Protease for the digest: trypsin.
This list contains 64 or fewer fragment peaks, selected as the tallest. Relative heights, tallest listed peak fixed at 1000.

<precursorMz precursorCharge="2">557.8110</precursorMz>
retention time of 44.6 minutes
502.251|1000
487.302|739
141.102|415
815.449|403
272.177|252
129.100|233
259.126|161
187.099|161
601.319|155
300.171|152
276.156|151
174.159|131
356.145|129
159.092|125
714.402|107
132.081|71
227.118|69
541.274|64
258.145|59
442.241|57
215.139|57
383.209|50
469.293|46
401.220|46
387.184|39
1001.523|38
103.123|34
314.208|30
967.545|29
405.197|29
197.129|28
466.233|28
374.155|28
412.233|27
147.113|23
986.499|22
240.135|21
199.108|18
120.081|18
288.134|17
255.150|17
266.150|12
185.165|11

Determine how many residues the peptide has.
The peptide is 9 residues long.

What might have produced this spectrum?
LWTLVPEEK [0.99]

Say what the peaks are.
* 147.113 = y1
* 276.156 = y2
* 405.197 = y3
* 502.251 = y4
* 601.319 = y5
* 714.402 = y6
* 815.449 = y7
* 1001.523 = y8
* 300.171 = b2
* 401.220 = b3
* 258.145 = y2-H2O
* 259.126 = y2-NH3
* 387.184 = y3-H2O
* 383.209 = b3-H2O
* 272.177 = a2
* 197.129 = internal VP
* 215.139 = internal TL
* 288.134 = internal WT
* 314.208 = internal TLV
* 356.145 = internal PEE
* 159.092 = immonium W

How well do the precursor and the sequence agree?
Referenced to the computed m/z of 557.8108, the error is +0.4 ppm.

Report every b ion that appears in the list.
b2 and b3.